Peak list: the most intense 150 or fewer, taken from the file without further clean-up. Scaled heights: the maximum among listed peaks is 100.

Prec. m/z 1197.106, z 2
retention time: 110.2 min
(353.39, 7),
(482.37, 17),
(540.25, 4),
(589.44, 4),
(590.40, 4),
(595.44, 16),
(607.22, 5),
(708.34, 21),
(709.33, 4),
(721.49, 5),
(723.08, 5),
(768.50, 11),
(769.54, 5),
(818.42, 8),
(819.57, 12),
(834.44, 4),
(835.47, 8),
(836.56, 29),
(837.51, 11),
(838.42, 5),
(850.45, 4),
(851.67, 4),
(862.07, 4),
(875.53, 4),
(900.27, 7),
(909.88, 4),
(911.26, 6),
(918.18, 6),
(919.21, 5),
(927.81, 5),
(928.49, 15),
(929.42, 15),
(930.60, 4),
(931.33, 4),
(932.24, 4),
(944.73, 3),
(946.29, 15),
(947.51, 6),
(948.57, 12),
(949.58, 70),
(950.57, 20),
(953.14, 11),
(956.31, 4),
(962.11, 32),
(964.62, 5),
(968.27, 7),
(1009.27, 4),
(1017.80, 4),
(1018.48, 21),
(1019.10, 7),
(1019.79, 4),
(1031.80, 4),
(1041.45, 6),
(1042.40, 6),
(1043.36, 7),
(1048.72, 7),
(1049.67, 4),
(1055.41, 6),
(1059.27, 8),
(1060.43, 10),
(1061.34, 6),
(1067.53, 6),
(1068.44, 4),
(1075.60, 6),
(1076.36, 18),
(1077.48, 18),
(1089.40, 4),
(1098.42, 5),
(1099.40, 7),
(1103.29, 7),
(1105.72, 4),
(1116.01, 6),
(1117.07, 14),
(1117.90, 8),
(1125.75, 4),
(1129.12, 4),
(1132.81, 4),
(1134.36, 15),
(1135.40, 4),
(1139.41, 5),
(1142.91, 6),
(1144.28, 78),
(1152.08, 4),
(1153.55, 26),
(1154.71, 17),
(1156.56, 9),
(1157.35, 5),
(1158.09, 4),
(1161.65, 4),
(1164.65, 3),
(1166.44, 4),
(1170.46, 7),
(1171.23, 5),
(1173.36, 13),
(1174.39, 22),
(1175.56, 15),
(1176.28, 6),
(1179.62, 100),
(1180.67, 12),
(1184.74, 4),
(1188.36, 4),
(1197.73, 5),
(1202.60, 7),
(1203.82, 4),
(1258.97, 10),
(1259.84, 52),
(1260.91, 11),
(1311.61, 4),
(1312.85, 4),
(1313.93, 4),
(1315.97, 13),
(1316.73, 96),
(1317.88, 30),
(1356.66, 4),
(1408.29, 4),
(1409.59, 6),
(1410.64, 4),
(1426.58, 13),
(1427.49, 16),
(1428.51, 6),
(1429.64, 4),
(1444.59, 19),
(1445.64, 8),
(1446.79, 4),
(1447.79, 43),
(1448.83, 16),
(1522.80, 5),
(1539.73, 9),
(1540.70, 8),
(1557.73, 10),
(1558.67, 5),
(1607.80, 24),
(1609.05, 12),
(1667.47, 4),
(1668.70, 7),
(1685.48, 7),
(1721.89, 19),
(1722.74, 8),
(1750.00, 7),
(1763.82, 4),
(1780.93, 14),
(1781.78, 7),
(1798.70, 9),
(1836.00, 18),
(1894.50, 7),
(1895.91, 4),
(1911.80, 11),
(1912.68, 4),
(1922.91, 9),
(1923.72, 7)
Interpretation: ELDLSNNC(+57.02)MGGPGVLQLLESLK(+6.02), 0.99
Mods: carbamidomethylation on C8 and a heavy SILAC label on K22
Molecular formula: C95[13C]6H171N27O35S2
Theoretical neutral mass: 2392.2074 Da
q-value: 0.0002
From protein: Ribonuclease inhibitor (Rnh1, Q91VI7)
Organism: Mus musculus
Order taken from the database: E1-L2, S20-K22
Peak assignments:
y3 353.39
y4 482.37
y5 595.44
y6 708.34
y7 836.56
y8 949.58
y9 1048.72
y10 1105.72
y11 1202.60
y12 1259.84
y13 1316.73
y14 1447.79
y15 1607.80
y16 1721.89
y17 1836.00
y18 1922.91
y18++ 962.11
y19++ 1018.48
y20++ 1076.36
b8 946.29
b9 1077.48
b10 1134.36
b14 1444.59
b15 1557.73
b17 1798.70
b18 1911.80
y7-H2O 818.42
y7-NH3 819.57
y11-H2O 1184.74
y18-H2O++ 953.14
b5-H2O 540.25
b7-H2O 768.50
b8-H2O 928.49
b9-H2O 1059.27
b9-NH3 1060.43
b11-H2O 1173.36
b11-NH3 1174.39
b14-H2O 1426.58
b14-NH3 1427.49
b15-H2O 1539.73
b16-NH3 1668.70
b17-H2O 1780.93
y6 iso1 709.33
b7-H2O iso1 769.54
y7 iso1 837.51
y8 iso1 950.57
y9 iso1 1049.67
b9-NH3 iso1 1061.34
b10 iso1 1135.40
b11-NH3 iso1 1175.56
y12 iso1 1260.91
y13 iso1 1317.88
b14-NH3 iso1 1428.51
b14 iso1 1445.64
y14 iso1 1448.83
b15 iso1 1558.67
y16 iso1 1722.74
b18 iso1 1912.68
y18 iso1 1923.72

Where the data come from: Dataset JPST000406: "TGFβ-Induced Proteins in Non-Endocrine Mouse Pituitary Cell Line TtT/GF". The sample was prepared from Mus musculus. Conditions of this sample: strain: TtT/GF; material: cultured cells; silac mix: vehicle (light) and TGFβ (heavy); fraction: fraction 2. The peptides come from proteins digested with trypsin. The data come from LTQ Orbitrap. Fragment m/z values are accurate only to about 0.5.